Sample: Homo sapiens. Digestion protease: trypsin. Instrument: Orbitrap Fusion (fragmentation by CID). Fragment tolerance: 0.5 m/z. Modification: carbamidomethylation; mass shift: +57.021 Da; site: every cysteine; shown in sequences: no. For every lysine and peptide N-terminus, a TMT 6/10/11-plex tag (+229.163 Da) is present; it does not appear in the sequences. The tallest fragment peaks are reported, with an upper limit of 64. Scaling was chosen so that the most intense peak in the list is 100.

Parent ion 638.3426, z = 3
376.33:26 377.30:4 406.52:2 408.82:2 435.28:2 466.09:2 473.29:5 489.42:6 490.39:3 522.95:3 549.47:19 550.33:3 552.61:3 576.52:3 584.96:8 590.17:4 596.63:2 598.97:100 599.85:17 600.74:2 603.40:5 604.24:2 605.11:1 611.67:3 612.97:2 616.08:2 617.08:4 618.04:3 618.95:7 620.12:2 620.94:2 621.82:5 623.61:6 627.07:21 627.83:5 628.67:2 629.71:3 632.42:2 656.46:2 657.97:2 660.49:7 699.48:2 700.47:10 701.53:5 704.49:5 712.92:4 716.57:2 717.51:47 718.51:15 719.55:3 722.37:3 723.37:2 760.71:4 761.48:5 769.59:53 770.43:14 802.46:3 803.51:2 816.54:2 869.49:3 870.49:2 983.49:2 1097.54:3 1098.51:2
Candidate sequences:
1) ACNFFNNVGGNLK (prob. 0.99)
Mods: only the fixed ones; Molecular formula: C79[13C]8H135N21[15N]2O23S; Precursor error: +1.5 ppm; Bond coverage: 9 of 12; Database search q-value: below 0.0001; Organism: Homo sapiens; Measured neutral mass: 1912.006 Da; Order not fixed by the main ion series: A1-F4
Ion assignments:
376.33,y_1+
489.42,y_2+
603.40,y_3+
660.49,y_4+
717.51,y_5+
816.54,y_6+
522.95,y_8++
722.37,b_4+
869.49,b_5+
983.49,b_6+
1097.54,b_7+
549.47,b_7++
598.97,b_8++
627.07,b_9++
712.92,b_11++
769.59,b_12++
699.48,y_5-H2O+
700.47,y_5-NH3+
377.30,y_1+ M+1
604.24,y_3+ M+1
701.53,y_5-NH3+ M+1
718.51,y_5+ M+1
723.37,b_4+ M+1
870.49,b_5+ M+1
1098.51,b_7+ M+1